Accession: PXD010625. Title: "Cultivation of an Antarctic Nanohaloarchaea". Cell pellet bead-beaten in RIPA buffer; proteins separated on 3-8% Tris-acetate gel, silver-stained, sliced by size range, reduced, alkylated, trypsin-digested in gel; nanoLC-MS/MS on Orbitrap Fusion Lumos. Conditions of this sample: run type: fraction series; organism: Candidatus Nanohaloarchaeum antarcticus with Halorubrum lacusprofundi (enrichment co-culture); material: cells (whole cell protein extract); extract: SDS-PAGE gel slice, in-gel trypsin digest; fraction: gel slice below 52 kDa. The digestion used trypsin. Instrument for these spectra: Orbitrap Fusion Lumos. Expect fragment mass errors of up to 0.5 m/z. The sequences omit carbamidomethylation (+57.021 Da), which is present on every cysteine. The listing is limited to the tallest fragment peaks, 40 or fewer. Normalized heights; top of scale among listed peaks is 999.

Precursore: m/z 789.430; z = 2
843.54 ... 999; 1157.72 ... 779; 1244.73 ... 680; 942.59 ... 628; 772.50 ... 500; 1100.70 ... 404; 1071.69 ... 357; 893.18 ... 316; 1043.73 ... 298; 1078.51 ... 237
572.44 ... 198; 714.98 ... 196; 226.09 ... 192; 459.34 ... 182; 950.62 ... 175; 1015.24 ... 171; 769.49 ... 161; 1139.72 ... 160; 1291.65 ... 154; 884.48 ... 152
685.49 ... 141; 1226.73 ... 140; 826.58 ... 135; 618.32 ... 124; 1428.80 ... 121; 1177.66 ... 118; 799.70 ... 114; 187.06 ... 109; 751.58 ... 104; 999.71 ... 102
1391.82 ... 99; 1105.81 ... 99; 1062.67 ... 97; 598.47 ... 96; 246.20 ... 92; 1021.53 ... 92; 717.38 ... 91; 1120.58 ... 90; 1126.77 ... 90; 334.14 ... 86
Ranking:
  GEFSGGTVASLLNVVK [near certain, 99%]
Elemental formula: C70H116N18O23; Theoretical neutral mass: 1576.8461 Da; Explained intensity: 64%
Assigned peaks:
m/z 187.06: b2
m/z 246.20: y2
m/z 334.14: b3
m/z 459.34: y4
m/z 572.44: y5
m/z 618.32: b7-H2O
m/z 685.49: y6
m/z 717.38: b8-H2O
m/z 772.50: y7
m/z 826.58: y8-NH3
m/z 843.54: y8
m/z 942.59: y9
m/z 1043.73: y10
m/z 1100.70: y11
m/z 1139.72: y12-H2O
m/z 1157.72: y12
m/z 1226.73: y13-H2O
m/z 1244.73: y13
m/z 1391.82: y14